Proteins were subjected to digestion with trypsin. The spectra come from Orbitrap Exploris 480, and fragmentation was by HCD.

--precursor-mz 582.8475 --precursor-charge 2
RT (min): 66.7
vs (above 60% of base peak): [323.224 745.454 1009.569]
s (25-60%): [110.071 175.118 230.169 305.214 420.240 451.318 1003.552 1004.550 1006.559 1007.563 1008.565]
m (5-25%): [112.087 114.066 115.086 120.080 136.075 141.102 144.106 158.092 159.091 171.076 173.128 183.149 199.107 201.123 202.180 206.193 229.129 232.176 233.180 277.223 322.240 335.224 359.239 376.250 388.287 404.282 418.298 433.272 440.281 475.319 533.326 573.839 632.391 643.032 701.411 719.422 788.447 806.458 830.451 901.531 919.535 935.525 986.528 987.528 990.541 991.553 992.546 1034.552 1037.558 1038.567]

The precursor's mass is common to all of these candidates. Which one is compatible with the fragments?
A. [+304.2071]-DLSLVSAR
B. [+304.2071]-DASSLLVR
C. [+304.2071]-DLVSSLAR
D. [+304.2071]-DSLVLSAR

Select C ([+304.2071]-DLVSSLAR).

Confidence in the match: 0.99
Peaks accounted for:
  175.12 y1
  359.24 y3
  745.45 y7
  420.24 b1
  533.33 b2
  632.39 b3
  719.42 b4
  806.46 b5
  919.54 b6
  158.09 y1-NH3
  229.13 y2-NH3
  701.41 b4-H2O
  788.45 b5-H2O
  901.53 b6-H2O
  573.84 precursor-H2O 2+
  112.09 imm R-NH3
  305.21 cleaved tag